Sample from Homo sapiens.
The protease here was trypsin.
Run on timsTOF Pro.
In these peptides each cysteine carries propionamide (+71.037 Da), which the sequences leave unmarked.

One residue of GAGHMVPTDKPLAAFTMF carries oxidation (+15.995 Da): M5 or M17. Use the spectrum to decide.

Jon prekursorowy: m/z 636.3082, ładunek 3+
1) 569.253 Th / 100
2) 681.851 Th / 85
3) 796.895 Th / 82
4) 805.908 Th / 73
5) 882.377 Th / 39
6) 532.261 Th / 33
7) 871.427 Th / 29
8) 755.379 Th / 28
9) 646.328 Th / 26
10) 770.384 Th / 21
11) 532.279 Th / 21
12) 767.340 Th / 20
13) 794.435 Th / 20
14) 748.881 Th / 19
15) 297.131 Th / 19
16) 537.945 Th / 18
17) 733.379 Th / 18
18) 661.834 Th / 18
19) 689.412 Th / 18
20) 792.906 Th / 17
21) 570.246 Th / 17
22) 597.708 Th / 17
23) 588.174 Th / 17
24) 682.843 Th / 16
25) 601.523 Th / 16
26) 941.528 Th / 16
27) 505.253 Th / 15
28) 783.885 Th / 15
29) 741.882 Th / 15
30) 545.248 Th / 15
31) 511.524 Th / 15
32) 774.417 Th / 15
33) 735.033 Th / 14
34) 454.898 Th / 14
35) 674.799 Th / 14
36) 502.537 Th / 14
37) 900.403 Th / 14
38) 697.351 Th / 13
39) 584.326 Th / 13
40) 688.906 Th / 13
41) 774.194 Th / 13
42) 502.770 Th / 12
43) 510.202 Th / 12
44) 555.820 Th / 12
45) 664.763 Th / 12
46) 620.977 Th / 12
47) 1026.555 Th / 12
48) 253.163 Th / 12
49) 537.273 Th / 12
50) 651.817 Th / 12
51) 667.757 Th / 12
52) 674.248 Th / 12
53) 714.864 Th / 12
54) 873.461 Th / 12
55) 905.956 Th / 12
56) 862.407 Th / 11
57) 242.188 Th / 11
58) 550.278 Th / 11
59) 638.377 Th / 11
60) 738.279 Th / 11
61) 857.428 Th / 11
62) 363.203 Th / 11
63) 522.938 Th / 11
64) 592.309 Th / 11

Answer: M5 (GAGHM[+15.9949]VPTDKPLAAFTMF). It is M5, and not M17, that fits b6 at 569.253, b14²⁺ at 681.851 and b16²⁺ at 805.908.

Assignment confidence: 98%
Fragment ions:
569.253,b6
681.851,b14²⁺
796.895,b16-H2O²⁺
805.908,b16²⁺
882.377,b9
871.427,b17²⁺
755.379,b15²⁺
646.328,b13²⁺
767.340,b8
297.131,y2
792.906,y14²⁺
505.253,b6-CH4SO
783.885,y14-H2O²⁺
545.248,y4
862.407,b17-H2O²⁺